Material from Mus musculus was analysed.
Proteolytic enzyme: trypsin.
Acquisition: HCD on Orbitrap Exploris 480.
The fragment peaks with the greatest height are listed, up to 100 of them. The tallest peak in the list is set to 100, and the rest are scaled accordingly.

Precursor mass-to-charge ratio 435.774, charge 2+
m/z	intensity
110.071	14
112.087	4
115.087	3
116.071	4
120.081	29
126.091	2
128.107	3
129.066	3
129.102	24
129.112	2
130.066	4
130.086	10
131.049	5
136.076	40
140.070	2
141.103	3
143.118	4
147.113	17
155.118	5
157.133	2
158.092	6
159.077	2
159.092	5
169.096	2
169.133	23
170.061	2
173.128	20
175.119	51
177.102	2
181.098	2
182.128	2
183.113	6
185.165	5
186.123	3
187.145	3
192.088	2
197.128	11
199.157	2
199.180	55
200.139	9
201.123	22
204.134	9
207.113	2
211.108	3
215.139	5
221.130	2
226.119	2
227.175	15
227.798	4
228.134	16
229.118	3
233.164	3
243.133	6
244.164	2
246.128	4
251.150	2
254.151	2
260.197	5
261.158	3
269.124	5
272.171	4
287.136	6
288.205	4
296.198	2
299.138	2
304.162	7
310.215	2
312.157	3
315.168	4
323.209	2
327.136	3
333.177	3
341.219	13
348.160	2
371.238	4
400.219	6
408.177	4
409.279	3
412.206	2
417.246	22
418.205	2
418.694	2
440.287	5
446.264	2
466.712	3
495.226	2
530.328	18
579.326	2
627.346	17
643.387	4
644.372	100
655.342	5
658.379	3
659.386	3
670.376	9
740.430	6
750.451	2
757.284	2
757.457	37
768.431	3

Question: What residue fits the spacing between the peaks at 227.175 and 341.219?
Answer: Gap of 114.044 observed, consistent with residue mass 114.043 for asparagine (N).

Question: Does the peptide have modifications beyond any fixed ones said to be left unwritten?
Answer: No reportable modification.

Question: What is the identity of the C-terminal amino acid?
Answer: It is arginine (R).

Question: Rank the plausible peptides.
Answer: ILNIIER (high)

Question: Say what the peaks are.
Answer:
175.119 y1 +R
304.162 y2 +E
417.246 y3 +I
530.328 y4 +I
644.372 y5 +N
757.457 y6 +L
227.175 b2 +IL
341.219 b3 +N
158.092 y1-NH3
287.136 y2-NH3
400.219 y3-NH3
627.346 y5-NH3
740.430 y6-NH3
323.209 b3-H2O
199.180 a2
200.139 int LN-CO
215.139 int IE-CO
228.134 int LN
243.133 int IE
112.087 immonium R-NH3
129.112 immonium R

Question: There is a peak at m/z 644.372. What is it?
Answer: The ion y5 accounts for m/z 644.372: the last 5 residues (NIIER), charge 1+.

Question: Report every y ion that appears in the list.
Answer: y1, y2, y3, y4, y5 and y6.